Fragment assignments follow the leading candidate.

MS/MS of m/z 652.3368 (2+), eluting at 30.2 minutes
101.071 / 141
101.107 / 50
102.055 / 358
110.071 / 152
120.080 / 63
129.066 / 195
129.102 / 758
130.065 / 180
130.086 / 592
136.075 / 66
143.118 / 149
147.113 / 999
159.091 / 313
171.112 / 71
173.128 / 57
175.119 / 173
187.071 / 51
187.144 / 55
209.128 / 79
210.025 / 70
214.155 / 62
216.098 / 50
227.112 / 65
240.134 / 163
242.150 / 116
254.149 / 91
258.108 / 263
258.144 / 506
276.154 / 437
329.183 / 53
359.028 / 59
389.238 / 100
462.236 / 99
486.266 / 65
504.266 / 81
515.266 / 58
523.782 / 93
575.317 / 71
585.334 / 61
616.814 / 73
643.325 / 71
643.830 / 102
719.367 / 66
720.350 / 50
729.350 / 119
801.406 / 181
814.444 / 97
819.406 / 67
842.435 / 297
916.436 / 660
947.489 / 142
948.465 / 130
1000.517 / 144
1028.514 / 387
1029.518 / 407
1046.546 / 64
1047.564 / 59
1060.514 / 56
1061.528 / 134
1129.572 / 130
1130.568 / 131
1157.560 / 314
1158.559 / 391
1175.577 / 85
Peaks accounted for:
147.113  y1+ +K
276.154  y2+ +E
462.236  y3+ +W
575.317  y4+ +L
947.489  y7+ +SRE
523.782  y8++ +V
616.814  y10++ +GE
129.066  b2+ +AG
258.108  b3+ +E
729.350  b7+
842.435  b8+ +L
1028.514  b9+ +W
1157.560  b10+ +E
129.102  y1-H2O+
130.086  y1-NH3+
258.144  y2-H2O+
515.266  y8-NH3++
101.071  a2+
814.444  a8+
1000.517  a9+
643.325  parent-H2O++
187.071  internal GE
486.266  internal SREL
101.107  Imm-K
102.055  Imm-E
159.091  Imm-W
643.830  parent-H2O++ isotope
1029.518  b9+ isotope
1158.559  b10+ isotope
Assignment: AGEVSRELWEK
Confidence in the match: very high, 99%
Elemental formula: C57H90N16O19; Calculated mass: 1302.6568 Da; Bond coverage: 8 of 10; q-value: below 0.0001; Protein match: Long-chain specific acyl-CoA dehydrogenase, mitochondrial (Acadl, P15650); Order not fixed by the main ion series: S5-E7

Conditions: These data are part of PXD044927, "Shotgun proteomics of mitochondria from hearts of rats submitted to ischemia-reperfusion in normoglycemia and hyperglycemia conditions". The sample under study is from Rattus norvegicus. Recorded for this sample: material: cardiac mitochondria; treatment: ex vivo ischemia-reperfusion; medium: hyperglycemic Krebs-Henseleit buffer. The protease used was trypsin. MS used: Q Exactive HF.